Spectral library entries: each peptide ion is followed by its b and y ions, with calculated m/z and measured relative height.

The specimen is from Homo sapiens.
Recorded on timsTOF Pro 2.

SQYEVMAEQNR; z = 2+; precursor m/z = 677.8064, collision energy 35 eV
379.16|999 b3,
508.20|477 b4,
607.27|220 b5,
617.30|522 y5,
748.34|403 y6,
847.41|449 y7,
938.39|101 b8,
976.45|678 y8,
1139.52|174 y9

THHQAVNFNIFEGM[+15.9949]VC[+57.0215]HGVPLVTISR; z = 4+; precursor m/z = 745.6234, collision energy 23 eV
262.15|487 y2,
375.24|435 y3,
393.25|721 y7++,
394.69|141 b7++,
468.23|585 b8++,
504.23|470 b4,
525.25|871 b9++,
581.79|850 b10++,
619.84|580 y11++,
674.34|435 b6,
742.89|534 y13++,
771.40|465 y14++,
785.49|350 y7,
788.38|393 b7,
835.92|628 y15++,
909.46|999 y16++,
966.00|670 y17++,
1023.02|645 y18++,
1098.00|841 b19++

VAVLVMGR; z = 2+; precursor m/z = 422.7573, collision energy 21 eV
270.18|999 b3,
363.18|960 y3,
383.27|660 b4,
462.25|488 y4,
575.33|488 y5,
674.40|716 y6,
745.44|638 y7

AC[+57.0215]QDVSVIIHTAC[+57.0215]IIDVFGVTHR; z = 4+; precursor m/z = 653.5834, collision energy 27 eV
232.08|421 b2,
413.23|37 y3,
465.74|765 y8++,
475.16|264 b4,
512.29|348 y4,
522.29|524 y9++,
569.32|999 y5,
574.23|381 b5,
612.81|461 b11++,
648.32|421 b12++,
661.26|408 b6,
694.36|458 y12++,
716.38|544 y6,
728.34|551 b13++,
744.89|291 y13++,
760.33|391 b7,
784.88|230 b14++,
813.41|615 y14++,
815.45|297 y7,
841.42|555 b15++,
898.94|621 b16++,
926.50|565 y16++,
930.48|257 y8,
948.47|488 b17++,
1019.55|381 y18++,
1043.56|528 y9,
1069.08|358 y19++,
1156.65|374 y10

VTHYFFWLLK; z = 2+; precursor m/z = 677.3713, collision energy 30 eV
648.31|970 b5,
795.38|999 b6,
853.50|580 y6,
1016.56|580 y7,
1153.62|904 y8

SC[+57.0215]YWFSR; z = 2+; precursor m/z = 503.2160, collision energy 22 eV
248.07|318 b2,
262.15|382 y2,
409.22|440 y3,
411.13|484 b3,
595.30|598 y4,
597.21|280 b4,
744.28|235 b5,
758.36|999 y5

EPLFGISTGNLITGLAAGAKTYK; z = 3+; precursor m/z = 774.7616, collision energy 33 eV
310.18|221 y2,
340.19|160 b3,
411.22|135 y3,
461.77|194 y9++,
487.26|213 b4,
490.28|233 y10++,
539.32|163 y4,
540.81|617 y11++,
544.28|222 b5,
597.35|245 y12++,
610.36|190 y5,
657.36|301 b6,
667.38|385 y6,
710.91|339 y14++,
738.41|213 y7,
739.42|646 y15++,
744.39|159 b7,
789.95|275 y16++,
809.45|194 y8,
833.46|999 y17++,
845.44|194 b8,
890.00|196 y18++,
902.46|180 b9,
918.51|457 y19++,
979.56|513 y10,
992.05|298 y20++,
1016.50|236 b10,
1048.59|233 y21++,
1080.60|311 y11,
1088.59|179 b22++,
1097.12|194 y22++,
1129.59|112 b11,
1193.69|137 y12,
1242.67|85 b12,
1306.77|78 y13

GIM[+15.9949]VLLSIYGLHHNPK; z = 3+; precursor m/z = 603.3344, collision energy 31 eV
358.21|500 y3,
417.22|696 b4,
495.27|714 y4,
583.31|999 y10++,
632.33|366 y5,
639.85|98 y11++,
696.39|80 y12++,
745.93|963 y13++,
802.43|205 y7,
819.45|990 y14++,
965.50|589 y8,
1165.61|437 y10

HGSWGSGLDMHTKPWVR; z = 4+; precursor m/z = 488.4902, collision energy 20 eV
274.19|543 y2,
462.26|934 y7++,
525.22|847 b5,
527.78|860 y8++,
557.32|430 y4,
585.30|999 y9++,
612.25|395 b6,
641.84|547 y10++,
669.27|469 b7,
670.35|817 y11++,
697.82|174 b13++,
713.87|695 y12++,
742.38|773 y13++,
782.36|530 b8,
786.46|369 y6,
897.38|287 b9,
923.52|400 y7

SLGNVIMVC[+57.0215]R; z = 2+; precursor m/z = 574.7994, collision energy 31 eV
335.15|581 y2,
372.19|999 b4,
565.26|496 y4,
678.34|527 y5,
777.41|341 y6,
891.45|178 y7,
948.48|929 y8